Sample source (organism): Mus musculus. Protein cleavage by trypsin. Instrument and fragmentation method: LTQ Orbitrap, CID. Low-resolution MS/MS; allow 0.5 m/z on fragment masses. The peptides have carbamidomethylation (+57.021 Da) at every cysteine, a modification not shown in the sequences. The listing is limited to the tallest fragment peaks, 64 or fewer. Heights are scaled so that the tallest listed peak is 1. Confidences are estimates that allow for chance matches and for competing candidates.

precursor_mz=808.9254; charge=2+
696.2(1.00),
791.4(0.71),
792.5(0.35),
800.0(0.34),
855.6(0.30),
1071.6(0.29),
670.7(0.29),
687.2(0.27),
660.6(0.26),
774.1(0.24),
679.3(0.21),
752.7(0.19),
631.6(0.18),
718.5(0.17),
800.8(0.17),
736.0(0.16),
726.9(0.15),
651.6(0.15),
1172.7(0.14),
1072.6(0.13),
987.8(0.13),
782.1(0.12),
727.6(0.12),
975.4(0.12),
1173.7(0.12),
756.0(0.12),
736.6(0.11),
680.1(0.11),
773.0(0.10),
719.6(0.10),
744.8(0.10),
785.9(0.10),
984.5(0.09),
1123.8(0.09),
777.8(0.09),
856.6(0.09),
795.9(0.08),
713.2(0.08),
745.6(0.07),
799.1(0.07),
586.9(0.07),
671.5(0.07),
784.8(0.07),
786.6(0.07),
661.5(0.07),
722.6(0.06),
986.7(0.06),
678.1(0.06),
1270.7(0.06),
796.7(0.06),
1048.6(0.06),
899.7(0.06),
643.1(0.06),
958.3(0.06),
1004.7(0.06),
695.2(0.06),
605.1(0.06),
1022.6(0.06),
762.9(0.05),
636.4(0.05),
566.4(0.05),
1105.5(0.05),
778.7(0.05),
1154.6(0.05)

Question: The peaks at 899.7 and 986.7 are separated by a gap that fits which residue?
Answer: The observed gap, 87.0, agrees with the residue mass of serine (S), 87.0.

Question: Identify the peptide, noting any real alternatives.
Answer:
1. LIAFTSEHSHFSLK [near certain]

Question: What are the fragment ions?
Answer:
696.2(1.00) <y12^2+>,
791.4(0.71) <n/a>,
792.5(0.35) <n/a>,
800.0(0.34) <p-18^2+>,
855.6(0.30) <y7>,
1071.6(0.29) <y9>,
670.7(0.29) <n/a>,
687.2(0.27) <n/a>,
660.6(0.26) <y11^2+>,
774.1(0.24) <n/a>,
679.3(0.21) <n/a>,
752.7(0.19) <y13^2+>,
631.6(0.18) <y5>,
718.5(0.17) <y6>,
800.8(0.17) <n/a>,
736.0(0.16) <b13^2+>,
726.9(0.15) <n/a>,
651.6(0.15) <n/a>,
1172.7(0.14) <y10>,
1072.6(0.13) <y9 isotope>,
987.8(0.13) <n/a>,
782.1(0.12) <n/a>,
727.6(0.12) <n/a>,
975.4(0.12) <n/a>,
1173.7(0.12) <y10 isotope>,
756.0(0.12) <n/a>,
736.6(0.11) <n/a>,
680.1(0.11) <n/a>,
773.0(0.10) <n/a>,
719.6(0.10) <y6 isotope>,
744.8(0.10) <n/a>,
785.9(0.10) <n/a>,
984.5(0.09) <y8>,
1123.8(0.09) <b10>,
777.8(0.09) <n/a>,
856.6(0.09) <y7 isotope>,
795.9(0.08) <n/a>,
713.2(0.08) <n/a>,
745.6(0.07) <n/a>,
799.1(0.07) <n/a>,
586.9(0.07) <y10^2+>,
671.5(0.07) <n/a>,
784.8(0.07) <n/a>,
786.6(0.07) <n/a>,
661.5(0.07) <n/a>,
722.6(0.06) <n/a>,
986.7(0.06) <b9>,
678.1(0.06) <n/a>,
1270.7(0.06) <b11>,
796.7(0.06) <n/a>,
1048.6(0.06) <n/a>,
899.7(0.06) <b8>,
643.1(0.06) <n/a>,
958.3(0.06) <n/a>,
1004.7(0.06) <n/a>,
695.2(0.06) <n/a>,
605.1(0.06) <n/a>,
1022.6(0.06) <n/a>,
762.9(0.05) <n/a>,
636.4(0.05) <n/a>,
566.4(0.05) <n/a>,
1105.5(0.05) <b10-18>,
778.7(0.05) <n/a>,
1154.6(0.05) <y10-18>